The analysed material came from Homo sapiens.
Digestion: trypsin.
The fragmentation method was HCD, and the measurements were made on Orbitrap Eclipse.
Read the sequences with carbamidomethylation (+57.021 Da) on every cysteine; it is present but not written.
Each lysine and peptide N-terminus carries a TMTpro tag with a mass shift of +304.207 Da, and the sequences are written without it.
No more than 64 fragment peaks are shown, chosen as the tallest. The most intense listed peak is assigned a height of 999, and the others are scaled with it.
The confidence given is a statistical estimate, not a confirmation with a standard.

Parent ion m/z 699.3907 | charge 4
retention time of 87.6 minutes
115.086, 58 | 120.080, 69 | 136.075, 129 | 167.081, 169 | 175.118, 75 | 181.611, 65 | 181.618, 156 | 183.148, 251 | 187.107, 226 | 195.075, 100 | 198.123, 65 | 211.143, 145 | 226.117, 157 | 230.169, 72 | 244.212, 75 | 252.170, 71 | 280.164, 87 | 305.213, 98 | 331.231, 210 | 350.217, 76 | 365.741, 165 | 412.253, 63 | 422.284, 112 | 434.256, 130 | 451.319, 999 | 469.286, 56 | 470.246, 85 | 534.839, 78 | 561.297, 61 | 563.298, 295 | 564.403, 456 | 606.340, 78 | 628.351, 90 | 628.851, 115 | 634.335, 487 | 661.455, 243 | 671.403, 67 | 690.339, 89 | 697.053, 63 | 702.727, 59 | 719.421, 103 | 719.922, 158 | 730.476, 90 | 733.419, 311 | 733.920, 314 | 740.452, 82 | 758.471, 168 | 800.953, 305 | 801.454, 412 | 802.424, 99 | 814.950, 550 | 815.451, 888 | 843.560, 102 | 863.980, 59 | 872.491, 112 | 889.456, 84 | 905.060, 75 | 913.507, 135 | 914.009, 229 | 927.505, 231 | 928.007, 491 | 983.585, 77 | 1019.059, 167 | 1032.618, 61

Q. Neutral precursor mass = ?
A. Taking the proton mass 1.00728 off the m/z and then multiplying by 4 gives 2793.534 Da.

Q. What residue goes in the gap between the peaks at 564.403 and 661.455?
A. The match is proline (P): gap 97.052, residue mass 97.053.

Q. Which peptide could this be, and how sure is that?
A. EEAPASPLRPLYPQIS[Phospho]PLK
Reliability: 0.99

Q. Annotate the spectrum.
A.
- imm(Y), 136.08
- internal PL-CO, 183.15
- internal PQ-CO, 198.12
- internal PL, 211.14
- internal PQ, 226.12
- cleaved tag, 305.21
- y3 2+, 331.23
- y4-H3PO4 2+, 365.74
- y5-H3PO4 2+, 422.28
- b1, 434.26
- y1, 451.32
- y7-H3PO4 2+, 534.84
- b2, 563.30
- y2, 564.40
- a3, 606.34
- b9 2+, 628.35
- b9 2+ iso1, 628.85
- b3, 634.34
- y3, 661.46
- y4-H3PO4, 730.48
- b11 2+, 733.42
- b11 2+ iso1, 733.92
- b5, 802.42
- b12 2+, 814.95
- b12 2+ iso1, 815.45
- y5-H3PO4, 843.56
- b6, 889.46
- b14 2+, 927.51
- b14 2+ iso1, 928.01
- y15-H3PO4 2+, 983.59

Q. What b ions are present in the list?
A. b1, b2, b3, b5, b6, b9, b11, b12 and b14.

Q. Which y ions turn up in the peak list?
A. y1, y2 and y3.